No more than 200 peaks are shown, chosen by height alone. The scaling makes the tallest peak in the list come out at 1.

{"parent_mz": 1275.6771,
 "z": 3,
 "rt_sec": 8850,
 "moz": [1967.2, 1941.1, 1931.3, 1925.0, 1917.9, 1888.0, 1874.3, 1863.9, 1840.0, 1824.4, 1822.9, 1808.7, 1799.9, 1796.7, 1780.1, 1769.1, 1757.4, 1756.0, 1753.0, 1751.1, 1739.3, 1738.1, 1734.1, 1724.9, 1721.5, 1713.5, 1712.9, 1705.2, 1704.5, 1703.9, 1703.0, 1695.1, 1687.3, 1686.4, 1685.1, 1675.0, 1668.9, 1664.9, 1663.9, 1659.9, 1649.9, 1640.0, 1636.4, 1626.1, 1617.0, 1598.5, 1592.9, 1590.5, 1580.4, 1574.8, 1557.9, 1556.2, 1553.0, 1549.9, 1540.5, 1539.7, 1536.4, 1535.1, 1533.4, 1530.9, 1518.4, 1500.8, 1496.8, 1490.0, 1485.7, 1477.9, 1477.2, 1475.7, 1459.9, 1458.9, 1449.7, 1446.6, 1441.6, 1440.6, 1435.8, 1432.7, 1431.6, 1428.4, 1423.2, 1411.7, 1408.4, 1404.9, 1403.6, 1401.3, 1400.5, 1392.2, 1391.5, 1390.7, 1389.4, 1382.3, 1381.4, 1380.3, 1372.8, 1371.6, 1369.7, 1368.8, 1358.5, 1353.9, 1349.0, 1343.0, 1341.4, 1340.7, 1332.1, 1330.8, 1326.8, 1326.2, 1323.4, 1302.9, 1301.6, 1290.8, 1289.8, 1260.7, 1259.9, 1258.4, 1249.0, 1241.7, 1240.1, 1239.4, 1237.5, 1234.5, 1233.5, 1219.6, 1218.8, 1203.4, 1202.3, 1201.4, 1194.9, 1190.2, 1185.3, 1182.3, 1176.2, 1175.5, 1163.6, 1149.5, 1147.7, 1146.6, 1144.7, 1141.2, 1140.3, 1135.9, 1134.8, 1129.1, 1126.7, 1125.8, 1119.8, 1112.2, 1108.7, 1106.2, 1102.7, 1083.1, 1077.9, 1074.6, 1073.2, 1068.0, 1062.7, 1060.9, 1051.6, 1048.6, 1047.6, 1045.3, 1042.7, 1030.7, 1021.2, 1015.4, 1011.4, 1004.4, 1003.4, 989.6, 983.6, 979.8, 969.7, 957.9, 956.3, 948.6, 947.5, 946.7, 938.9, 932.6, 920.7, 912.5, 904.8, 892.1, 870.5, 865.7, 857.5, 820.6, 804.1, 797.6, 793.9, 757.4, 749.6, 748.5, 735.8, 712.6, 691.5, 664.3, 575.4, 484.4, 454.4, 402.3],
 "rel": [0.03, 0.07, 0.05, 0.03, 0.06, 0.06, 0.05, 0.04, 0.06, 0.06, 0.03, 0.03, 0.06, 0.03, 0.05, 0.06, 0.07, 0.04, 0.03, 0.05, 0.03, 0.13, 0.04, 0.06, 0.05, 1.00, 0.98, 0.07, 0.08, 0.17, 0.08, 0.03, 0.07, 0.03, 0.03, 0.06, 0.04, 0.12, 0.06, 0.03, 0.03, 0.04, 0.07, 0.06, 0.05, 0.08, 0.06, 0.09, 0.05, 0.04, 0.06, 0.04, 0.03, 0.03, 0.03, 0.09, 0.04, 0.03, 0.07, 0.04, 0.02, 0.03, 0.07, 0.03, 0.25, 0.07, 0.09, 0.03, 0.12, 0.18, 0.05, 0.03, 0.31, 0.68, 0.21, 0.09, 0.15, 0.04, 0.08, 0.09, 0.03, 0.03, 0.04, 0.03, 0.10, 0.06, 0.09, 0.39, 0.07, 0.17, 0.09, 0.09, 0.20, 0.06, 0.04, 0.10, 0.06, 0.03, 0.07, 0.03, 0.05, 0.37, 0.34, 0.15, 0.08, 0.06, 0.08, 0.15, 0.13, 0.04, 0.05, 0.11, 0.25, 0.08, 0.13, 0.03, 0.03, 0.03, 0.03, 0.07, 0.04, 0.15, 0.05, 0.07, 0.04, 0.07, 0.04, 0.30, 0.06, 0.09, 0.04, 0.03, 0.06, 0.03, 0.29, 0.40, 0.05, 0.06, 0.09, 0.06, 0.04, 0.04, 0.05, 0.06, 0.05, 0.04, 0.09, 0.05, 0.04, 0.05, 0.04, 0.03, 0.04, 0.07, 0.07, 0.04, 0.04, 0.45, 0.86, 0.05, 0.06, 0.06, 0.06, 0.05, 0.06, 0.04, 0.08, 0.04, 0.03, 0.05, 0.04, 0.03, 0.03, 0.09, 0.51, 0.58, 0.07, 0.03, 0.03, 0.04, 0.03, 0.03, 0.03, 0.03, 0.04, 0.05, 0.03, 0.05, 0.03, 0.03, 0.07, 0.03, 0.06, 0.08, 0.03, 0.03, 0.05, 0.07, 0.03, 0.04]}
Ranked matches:
1) STNVPGSTIVATMEGTRPLLIEVQALVTPTTFNNPR, probability 90%
Modified residues: none; Chemical formula: C167H278N46O54S; Precursor error: -1.2 ppm; Intensity explained: 32%; Backbone bonds with an ion: 12 of 35; Protein: DNA repair protein RadA (radA, A0A0H3K757); Protein positions: 285-320; Measured neutral mass: 3824.009 Da; Stretches of unproven order: S1-V4, P5-I9, V10-E14, G15-T16, P18-E22, A25-L26, P29-T30, T31-R36
Ions assigned: [(748.5, "y6"), (946.7, "y8"), (1047.6, "y9"), (1146.6, "y10"), (1330.8, "y12"), (1458.9, "y13"), (1557.9, "y14"), (1140.3, "y20^2"), (1219.6, "y22^2"), (1712.9, "y32^2"), (402.3, "b4"), (857.5, "b9"), (1703.0, "b17"), (1340.7, "b26^2"), (1440.6, "b28^2"), (1539.7, "b30^2"), (1431.6, "b28-H2O^2"), (1259.9, "y11 or b13"), (1048.6, "y9+i"), (1147.7, "y10+i"), (1459.9, "y13+i")]

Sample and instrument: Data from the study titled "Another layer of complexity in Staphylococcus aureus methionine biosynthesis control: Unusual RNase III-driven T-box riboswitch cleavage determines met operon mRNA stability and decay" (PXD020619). The sample was sourced from Staphylococcus aureus subsp. aureus str. Newman. Experimental condition: strain: Newman; material: cells; medium: chemically defined medium without methionine; treatment: methionine addition after methionine deprivation; dose: 10 mM methionine; time: 240 min after methionine addition; method: Orbitrap Elite, label-free. Proteins were cut into peptides with trypsin. Ions fragmented via CID. Fragment m/z values are accurate only to about 0.5.